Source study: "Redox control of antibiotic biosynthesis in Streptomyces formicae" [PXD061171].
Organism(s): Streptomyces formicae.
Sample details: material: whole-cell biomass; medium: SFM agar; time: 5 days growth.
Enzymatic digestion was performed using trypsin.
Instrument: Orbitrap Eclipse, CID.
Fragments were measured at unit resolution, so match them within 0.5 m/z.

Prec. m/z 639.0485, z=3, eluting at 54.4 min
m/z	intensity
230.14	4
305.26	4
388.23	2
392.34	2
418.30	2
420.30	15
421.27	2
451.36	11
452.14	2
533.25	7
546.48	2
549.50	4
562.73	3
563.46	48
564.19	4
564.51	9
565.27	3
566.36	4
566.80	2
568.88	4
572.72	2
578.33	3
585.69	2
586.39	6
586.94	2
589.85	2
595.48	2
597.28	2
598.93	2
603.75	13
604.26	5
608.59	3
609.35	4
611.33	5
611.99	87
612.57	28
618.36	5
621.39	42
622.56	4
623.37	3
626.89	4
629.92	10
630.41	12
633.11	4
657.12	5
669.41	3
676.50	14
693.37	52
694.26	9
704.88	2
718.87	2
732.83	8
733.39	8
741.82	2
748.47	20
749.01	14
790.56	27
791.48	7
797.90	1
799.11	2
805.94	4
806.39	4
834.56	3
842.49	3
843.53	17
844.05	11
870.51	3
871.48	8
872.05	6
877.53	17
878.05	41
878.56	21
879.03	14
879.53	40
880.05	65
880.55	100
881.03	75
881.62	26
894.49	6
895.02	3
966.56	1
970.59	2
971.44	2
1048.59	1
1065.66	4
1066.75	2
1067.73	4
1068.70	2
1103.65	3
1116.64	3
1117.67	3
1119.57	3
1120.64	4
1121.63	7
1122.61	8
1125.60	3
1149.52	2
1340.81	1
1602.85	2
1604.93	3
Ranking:
1) (+304.21)-DSADK(+304.21)PELK(+304.21)	99%
Modified residues: a TMTpro tag on the N-terminus, a TMTpro tag on K5 and a TMTpro tag on K9
Chemical formula: C66[13C]21H146N14[15N]6O26
Theoretical neutral mass: 1914.1244 Da
Backbone bonds with an ion: 6 of 8
Protein match: Copper metallochaperone (KY5_3982, A0A291QB11)
Precursor neutral mass: 1914.124 Da
Peak assignments:
  392.34 a1
  420.30 b1
  421.27 b1 iso1
  451.36 y1
  546.48 y2-H2O
  563.46 b5(2+)
  578.33 b3
  611.99 b6(2+) or y5(2+)
  669.41 y6(2+)
  676.50 b7(2+) or y3-NH3
  693.37 b4
  694.26 b4 iso1
  704.88 y7(2+)
  733.39 b8(2+)
  748.47 y8(2+)
  790.56 y4
  791.48 y4 iso1
  1125.60 b5